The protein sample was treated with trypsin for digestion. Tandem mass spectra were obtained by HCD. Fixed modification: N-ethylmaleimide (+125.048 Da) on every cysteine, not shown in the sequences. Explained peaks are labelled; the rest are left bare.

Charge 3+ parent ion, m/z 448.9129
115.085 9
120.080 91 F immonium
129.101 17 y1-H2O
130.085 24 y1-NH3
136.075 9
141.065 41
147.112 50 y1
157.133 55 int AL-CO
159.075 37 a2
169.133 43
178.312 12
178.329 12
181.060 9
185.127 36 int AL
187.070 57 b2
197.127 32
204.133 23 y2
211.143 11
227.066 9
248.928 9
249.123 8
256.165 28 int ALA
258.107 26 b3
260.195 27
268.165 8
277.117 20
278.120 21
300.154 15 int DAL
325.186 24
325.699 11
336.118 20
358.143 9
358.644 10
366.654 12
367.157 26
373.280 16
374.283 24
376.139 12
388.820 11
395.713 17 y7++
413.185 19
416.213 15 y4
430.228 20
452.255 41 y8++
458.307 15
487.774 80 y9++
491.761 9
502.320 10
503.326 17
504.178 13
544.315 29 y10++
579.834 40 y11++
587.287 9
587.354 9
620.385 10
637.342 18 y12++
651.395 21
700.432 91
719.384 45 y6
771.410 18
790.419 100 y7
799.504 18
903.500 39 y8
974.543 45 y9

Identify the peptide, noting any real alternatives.
ADALALAFRPDGK
Match probability: 99%

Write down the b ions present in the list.
b2 and b3.